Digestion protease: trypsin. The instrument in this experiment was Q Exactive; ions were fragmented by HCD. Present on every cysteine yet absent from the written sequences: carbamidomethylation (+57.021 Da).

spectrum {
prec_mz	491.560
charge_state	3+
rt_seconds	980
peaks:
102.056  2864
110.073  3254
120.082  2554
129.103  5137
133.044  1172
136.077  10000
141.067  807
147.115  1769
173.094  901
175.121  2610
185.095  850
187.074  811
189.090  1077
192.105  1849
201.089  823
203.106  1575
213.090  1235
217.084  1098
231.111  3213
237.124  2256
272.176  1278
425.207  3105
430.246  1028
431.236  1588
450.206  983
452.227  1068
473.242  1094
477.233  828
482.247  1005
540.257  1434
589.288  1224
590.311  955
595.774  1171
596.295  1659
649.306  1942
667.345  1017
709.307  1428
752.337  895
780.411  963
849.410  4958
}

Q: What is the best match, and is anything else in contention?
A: YTETEPYHNYR
Est. probability: 99%

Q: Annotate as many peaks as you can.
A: Y immonium (136.077), y6 (849.410), H immonium (110.073), y6(2+) (425.207), E immonium (102.056), y1 (175.121), a2 (237.124), y8(2+) (540.257), y4 (589.288), y9-H2O(2+) (595.774), y3 (452.227), y5 (752.337)

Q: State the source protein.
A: Zinc finger CCCH domain-containing protein 18 (ZC3H18, Q86VM9), residues 392 to 402.

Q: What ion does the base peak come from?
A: The peak at m/z 136.077 is the ion Y immonium, which here means the immonium ion of tyrosine.

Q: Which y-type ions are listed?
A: y1, y3, y4, y5, y6 and y8.